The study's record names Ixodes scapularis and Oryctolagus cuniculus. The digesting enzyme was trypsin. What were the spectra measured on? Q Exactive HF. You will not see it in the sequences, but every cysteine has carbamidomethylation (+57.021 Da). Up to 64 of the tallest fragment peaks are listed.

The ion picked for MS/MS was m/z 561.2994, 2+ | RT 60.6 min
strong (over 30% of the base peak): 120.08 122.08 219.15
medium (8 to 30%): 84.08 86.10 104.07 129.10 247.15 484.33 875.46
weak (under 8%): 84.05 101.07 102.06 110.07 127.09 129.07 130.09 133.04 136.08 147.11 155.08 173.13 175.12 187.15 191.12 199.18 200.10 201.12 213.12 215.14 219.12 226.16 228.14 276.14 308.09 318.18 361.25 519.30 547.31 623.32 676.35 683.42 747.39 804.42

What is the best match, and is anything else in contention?
- VFAGAEGETLK (0.99)

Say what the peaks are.
y1 147.11, y3 361.25, y5 547.31, y6 676.35, y7 747.39, y8 804.42, y9 875.46, b2 247.15, b3 318.18, y1-H2O 129.10, y1-NH3 130.09, a2 219.15, int(AG-CO) 101.07, int(AG) 129.07, int(TL-CO) 187.15, int(FA-CO) 191.12, int(AGA) 200.10, int(TL) 215.14, int(FA) 219.12, int(FAG) 276.14, imm(E-H2O) 84.05, imm(K-NH3) 84.08, imm(L/I) 86.10, imm(E) 102.06, imm(F) 120.08

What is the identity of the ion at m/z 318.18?
m/z 318.18: b3, the first 3 residues (VFA), charge 1+.

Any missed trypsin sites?
No site was missed.